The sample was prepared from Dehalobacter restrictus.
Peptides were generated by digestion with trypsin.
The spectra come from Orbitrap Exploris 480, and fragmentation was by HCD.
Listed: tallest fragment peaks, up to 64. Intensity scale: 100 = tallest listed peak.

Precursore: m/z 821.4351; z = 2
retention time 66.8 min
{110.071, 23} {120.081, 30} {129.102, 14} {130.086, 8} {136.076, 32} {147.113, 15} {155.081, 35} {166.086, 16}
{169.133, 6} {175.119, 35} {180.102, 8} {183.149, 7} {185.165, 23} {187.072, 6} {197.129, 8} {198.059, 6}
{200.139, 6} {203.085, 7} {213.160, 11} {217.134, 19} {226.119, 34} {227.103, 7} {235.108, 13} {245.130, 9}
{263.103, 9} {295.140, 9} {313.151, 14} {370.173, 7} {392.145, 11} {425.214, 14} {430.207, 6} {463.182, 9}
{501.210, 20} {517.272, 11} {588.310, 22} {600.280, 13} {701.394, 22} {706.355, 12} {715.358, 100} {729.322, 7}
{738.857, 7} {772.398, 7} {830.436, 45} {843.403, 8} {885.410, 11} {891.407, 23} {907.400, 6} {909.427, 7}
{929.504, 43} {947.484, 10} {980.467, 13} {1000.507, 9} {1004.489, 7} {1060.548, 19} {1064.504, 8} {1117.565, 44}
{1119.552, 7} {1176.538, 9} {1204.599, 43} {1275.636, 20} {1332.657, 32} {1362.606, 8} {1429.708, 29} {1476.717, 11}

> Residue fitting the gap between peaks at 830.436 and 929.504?
With a residue mass of 99.068, valine (V) matches the gap of 99.068.

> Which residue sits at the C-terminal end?
R = arginine.

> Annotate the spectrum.
y1 +R = 175.12 | y4 +NLD = 517.27 | y5 +A = 588.31 | y6 +L = 701.39 | y7 +E = 830.44 | y8 +V = 929.50 | y9 +M = 1060.55 | y10 +G = 1117.57 | y11 +S = 1204.60 | y12 +A = 1275.64 | y13 +G = 1332.66 | y14 +P = 1429.71 | y14(2+) = 715.36 | b2 +VL = 213.16 | y14-18(2+) = 706.36 | a2 = 185.17 | internal PG = 155.08 | internal PGA = 226.12 | internal PGAS = 313.15 | internal PGASG = 370.17 | internal PGASGM = 501.21

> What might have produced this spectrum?
#1 VLPGASGMVELANLDR [99%]

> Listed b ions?
b2.